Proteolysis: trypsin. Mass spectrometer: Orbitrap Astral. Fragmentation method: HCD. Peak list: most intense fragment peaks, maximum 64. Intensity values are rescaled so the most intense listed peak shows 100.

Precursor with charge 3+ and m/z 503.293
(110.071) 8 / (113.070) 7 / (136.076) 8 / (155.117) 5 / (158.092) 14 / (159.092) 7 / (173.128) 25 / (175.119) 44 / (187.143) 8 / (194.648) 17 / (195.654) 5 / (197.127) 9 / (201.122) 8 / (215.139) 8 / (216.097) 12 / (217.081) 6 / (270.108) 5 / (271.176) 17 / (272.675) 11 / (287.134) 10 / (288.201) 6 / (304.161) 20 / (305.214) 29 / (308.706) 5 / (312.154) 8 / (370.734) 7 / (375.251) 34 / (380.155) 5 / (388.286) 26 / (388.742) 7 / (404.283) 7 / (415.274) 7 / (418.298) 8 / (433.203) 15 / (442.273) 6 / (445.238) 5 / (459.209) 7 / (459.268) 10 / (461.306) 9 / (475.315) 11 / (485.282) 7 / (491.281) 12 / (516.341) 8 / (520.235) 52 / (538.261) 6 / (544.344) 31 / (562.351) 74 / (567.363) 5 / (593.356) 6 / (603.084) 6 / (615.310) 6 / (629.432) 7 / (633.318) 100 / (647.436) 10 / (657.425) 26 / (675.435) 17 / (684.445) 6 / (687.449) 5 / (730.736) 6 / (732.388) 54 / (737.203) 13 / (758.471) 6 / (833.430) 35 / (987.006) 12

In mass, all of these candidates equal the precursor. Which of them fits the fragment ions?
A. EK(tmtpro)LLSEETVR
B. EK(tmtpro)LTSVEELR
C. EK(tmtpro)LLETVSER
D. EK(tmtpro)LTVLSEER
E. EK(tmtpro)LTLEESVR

Choice D, EK(tmtpro)LTVLSEER.

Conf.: 99%
Annotated peaks: {"y1": 175.119, "y2": 304.161, "y3": 433.203, "y4": 520.235, "y5": 633.318, "y6": 732.388, "y7": 833.430, "b2": 562.351, "b3": 675.435, "b4(2+)": 388.742, "y1-NH3": 158.092, "y2-NH3": 287.134, "y5-H2O": 615.310, "b2-H2O": 544.344, "b2-H2O(2+)": 272.675, "b3-H2O": 657.425, "b4-H2O": 758.471, "a3": 647.436, "int(TV-CO)": 173.128, "int(LT-CO)": 187.143, "int(LT-H2O)": 197.127, "int(TV)": 201.122, "int(LT)": 215.139, "int(SE)": 217.081, "int(LSEE)": 459.209, "whole tag": 305.214}